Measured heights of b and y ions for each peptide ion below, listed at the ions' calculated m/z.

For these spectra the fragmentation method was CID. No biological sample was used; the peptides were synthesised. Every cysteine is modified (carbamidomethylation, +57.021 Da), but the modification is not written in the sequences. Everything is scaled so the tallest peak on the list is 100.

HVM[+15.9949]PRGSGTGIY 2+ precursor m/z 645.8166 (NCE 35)
237.135	24	b2
384.170	2	b3
470.227	3	b9^2
481.223	2	b4
498.738	28	b10^2
510.256	4	y5
555.280	100	b11^2
577.287	3	y11^2
637.324	10	b5
781.377	1	b7
810.410	1	y8
838.399	1	b8
907.463	34	y9
939.447	1	b9
996.468	7	b10
1054.499	50	y10
1109.552	4	b11
1153.567	7	y11

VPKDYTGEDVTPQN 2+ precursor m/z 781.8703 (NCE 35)
325.223	1	b3
358.172	31	y3
445.716	8	b8^2
459.220	14	y4
503.230	2	b9^2
558.288	2	y5
603.314	6	b5
651.814	3	b12^2
673.315	7	y6
683.810	9	y12^2
704.361	31	b6
715.844	23	b13^2
732.336	24	y13^2
761.383	8	b7
859.379	7	y8
890.425	5	b8
960.427	4	y9
1005.452	14	b9
1104.521	31	b10
1123.490	3	y10
1205.568	100	b11

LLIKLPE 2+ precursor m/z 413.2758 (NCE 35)
227.175	41	b2
245.113	5	y2
300.192	2	y5^2
340.259	5	b3
356.734	2	y6^2
358.197	2	y3
486.292	10	y4
581.438	5	b5
599.376	100	y5
678.491	1	b6
712.460	3	y6